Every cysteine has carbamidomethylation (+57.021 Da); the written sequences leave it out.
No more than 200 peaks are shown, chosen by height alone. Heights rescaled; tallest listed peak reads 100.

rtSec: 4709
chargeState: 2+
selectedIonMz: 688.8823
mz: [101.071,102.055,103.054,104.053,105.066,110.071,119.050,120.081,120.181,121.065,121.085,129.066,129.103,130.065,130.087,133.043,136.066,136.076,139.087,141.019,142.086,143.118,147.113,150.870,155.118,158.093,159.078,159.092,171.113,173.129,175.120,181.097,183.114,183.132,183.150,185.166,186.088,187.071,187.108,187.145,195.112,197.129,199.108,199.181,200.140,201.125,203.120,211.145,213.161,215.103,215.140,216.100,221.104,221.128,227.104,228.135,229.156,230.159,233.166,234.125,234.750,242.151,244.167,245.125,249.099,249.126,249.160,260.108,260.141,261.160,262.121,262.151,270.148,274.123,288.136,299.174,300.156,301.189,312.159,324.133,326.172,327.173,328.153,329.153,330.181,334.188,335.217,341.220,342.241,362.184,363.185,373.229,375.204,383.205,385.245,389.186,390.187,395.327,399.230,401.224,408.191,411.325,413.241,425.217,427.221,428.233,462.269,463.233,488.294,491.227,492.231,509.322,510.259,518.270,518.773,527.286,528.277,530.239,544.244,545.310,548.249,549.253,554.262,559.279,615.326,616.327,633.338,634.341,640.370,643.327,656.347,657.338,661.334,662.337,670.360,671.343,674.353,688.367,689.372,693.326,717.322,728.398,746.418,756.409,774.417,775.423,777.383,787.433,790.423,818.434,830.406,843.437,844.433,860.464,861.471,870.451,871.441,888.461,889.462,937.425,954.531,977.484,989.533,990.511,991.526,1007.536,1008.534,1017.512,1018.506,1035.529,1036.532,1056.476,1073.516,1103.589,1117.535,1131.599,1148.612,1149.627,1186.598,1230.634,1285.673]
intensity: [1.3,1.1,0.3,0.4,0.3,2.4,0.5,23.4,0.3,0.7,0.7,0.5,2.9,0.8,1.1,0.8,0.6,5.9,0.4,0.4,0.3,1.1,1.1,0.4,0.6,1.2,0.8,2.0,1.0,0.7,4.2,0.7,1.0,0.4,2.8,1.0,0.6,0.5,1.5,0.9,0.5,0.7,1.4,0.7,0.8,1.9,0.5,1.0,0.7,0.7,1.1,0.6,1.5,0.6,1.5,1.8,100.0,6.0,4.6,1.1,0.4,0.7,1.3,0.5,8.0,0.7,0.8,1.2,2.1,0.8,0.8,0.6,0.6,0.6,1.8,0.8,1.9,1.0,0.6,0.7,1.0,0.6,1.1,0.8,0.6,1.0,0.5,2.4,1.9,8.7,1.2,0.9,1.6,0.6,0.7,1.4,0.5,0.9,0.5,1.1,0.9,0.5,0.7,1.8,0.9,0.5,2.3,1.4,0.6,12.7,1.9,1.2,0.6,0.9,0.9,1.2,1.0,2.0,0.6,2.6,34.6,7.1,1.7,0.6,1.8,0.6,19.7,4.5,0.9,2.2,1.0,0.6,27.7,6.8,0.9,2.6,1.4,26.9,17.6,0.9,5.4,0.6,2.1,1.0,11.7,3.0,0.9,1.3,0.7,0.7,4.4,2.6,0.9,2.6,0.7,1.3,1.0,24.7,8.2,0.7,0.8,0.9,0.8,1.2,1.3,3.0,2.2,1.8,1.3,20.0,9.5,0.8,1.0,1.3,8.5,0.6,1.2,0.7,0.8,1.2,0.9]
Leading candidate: [-17.0265]-QHLEGILNFLPL 99%
Monoisotopic mass: 1375.7500 Da | Matched intensity: 68% | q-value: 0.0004 | Taxon: Zalophus californianus | Neutral mass: 1375.750 Da
Fragment ions:
  229.156 y_2
  342.241 y_3
  249.099 b_2
  362.184 b_3
  491.227 b_4
  548.249 b_5
  661.334 b_6
  774.417 b_7
  888.461 b_8
  1035.529 b_9
  518.270 b_9^2
  1148.612 b_10
  211.145 y_2-H2O
  530.239 b_5-H2O
  643.327 b_6-H2O
  756.409 b_7-H2O
  870.451 b_8-H2O
  871.441 b_8-NH3
  1017.512 b_9-H2O
  221.104 a_2
  334.188 a_3
  463.233 a_4
  633.338 a_6
  746.418 a_7
  860.464 a_8
  1007.536 a_9
  143.118 int GI-CO
  159.078 int EG-CO
  171.113 int GI
  187.071 int EG
  200.140 int LN-CO
  228.135 int LN
  233.166 int FL-CO
  234.125 int NF-CO
  261.160 int FL
  262.121 int NF
  300.156 int LEG
  341.220 int ILN
  375.204 int LNF
  413.241 int LEGI
  101.071 Q immonium
  102.055 E immonium
  110.071 H immonium
  120.081 F immonium
  121.085 F immonium M+1
  230.159 y_2 M+1
  363.185 b_3 M+1
  492.231 b_4 M+1
  518.773 b_9^2 M+1
  549.253 b_5 M+1
  634.341 a_6 M+1
  662.337 b_6 M+1
  775.423 b_7 M+1
  861.471 a_8 M+1
  889.462 b_8 M+1
  1008.534 a_9 M+1
  1018.506 b_9-H2O M+1
  1036.532 b_9 M+1

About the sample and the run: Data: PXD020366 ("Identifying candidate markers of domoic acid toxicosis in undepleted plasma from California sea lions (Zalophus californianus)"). The sample was taken from Zalophus californianus. The protease used was trypsin. Spectrometer: Orbitrap Fusion Lumos.